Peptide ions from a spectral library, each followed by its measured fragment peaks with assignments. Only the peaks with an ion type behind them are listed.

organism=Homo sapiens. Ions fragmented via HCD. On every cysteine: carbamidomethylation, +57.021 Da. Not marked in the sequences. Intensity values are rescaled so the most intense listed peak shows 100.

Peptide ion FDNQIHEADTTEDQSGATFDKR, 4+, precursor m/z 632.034
[
1124.527 / 3% "y10"
1009.491 / 2% "y9"
992.477 / 5% "y9-NH3"
881.448 / 15% "y8"
794.416 / 14% "y7"
737.394 / 3% "y6"
677.813 / 2% "y12++"
666.359 / 8% "y5"
618.294 / 2% "b5"
565.307 / 4% "y4"
562.767 / 2% "y10++"
496.746 / 4% "y9-NH3++"
453.173 / 2% "HEAD internal"
441.227 / 4% "y8++"
418.241 / 3% "y3"
358.134 / 3% "DNQ internal"
303.213 / 31% "y2"
263.102 / 8% "b2"
245.076 / 2% "ED internal"
244.092 / 6% "DQ internal"
243.109 / 4% "NQ internal"
235.107 / 14% "a2"
231.097 / 3% "TE internal"
227.066 / 4% "ED-H2O internal"
213.087 / 2% "TE-H2O internal"
203.102 / 4% "TT internal"
185.092 / 4% "TT-H2O internal"
175.119 / 18% "y1"
129.066 / 4% "GA internal"
120.081 / 100% "imm F"
110.071 / 10% "imm H"
102.055 / 12% "imm E"
101.071 / 10% "imm Q"
]
Chance of being right: 99%